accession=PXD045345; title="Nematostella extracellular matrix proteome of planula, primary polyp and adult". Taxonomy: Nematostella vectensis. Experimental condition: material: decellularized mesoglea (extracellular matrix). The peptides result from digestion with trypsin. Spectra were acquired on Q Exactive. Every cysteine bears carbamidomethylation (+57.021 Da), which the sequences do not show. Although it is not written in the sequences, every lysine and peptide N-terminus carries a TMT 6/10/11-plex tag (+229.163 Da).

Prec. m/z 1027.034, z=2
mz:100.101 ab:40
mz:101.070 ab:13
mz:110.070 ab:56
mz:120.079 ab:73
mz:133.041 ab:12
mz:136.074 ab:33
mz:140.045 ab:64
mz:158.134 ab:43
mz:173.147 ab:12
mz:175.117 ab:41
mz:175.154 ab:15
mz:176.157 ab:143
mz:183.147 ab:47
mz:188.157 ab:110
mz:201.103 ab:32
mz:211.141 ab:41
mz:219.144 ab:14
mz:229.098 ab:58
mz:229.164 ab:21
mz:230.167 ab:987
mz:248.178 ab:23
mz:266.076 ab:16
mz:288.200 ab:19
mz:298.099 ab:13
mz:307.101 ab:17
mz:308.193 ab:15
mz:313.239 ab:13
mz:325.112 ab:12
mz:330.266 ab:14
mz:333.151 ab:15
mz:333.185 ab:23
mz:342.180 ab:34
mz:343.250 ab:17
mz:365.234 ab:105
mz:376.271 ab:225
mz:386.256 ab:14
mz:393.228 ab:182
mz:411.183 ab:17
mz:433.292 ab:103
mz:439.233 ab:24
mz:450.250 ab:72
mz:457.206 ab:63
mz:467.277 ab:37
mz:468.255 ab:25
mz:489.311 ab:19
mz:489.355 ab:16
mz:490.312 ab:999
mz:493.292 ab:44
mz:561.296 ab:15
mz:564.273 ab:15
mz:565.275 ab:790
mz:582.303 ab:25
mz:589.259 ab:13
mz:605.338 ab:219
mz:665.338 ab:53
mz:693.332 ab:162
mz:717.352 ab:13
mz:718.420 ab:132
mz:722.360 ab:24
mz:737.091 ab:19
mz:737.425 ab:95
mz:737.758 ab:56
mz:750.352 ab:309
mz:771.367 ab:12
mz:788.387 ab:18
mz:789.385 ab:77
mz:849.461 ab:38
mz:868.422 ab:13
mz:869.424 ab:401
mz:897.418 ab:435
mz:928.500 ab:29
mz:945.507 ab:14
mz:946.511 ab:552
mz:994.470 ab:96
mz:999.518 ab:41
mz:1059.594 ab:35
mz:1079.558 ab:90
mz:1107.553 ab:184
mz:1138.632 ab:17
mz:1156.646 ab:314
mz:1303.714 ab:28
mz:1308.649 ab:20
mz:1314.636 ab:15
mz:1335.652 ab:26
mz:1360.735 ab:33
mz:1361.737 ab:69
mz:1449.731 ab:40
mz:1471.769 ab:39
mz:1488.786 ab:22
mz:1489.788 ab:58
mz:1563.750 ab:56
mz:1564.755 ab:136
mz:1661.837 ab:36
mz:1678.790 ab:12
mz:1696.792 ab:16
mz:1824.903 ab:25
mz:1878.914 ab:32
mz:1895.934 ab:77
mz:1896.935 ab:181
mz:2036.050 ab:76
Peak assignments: 101.070 (immonium Q) | 120.079 (immonium F) | 136.074 (immonium Y) | 183.147 (int. PL-CO) | 201.103 (int. PM-CO) | 211.141 (int. PL) | 229.098 (int. PM) | 230.167 (intact tag) | 308.193 (int. PLP) | 333.151 (int. QGF) | 342.180 (int. LPM) | 365.234 (a1) | 376.271 (y1) | 393.228 (b1) | 433.292 (y2) | 439.233 (int. PLPM) | 450.250 (b2) | 457.206 (int. PMID) | 490.312 (y3) | 565.275 (b3) | 605.338 (y4) | 665.338 (a4) | 693.332 (b4) | 718.420 (y5) | 722.360 (a5) | 750.352 (b5) | 849.461 (y6) | 869.424 (a6) | 897.418 (b6) | 928.500 (y7-H2O) | 946.511 (y7) | 994.470 (b7) | 1059.594 (y8) | 1079.558 (a8) | 1107.553 (b8) | 1138.632 (y9-H2O) | 1156.646 (y9) | 1303.714 (y10) | 1335.652 (b10) | 1360.735 (y11) | 1471.769 (y12-NH3) | 1488.786 (y12) | 1563.750 (b12)
Assignment: YGDQGFPLPMIDGGK, 99%
Monoisotopic mass: 2052.0756 Da
Backbone bonds with an ion: 14 of 14
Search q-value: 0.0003
Observed mass: 2052.053 Da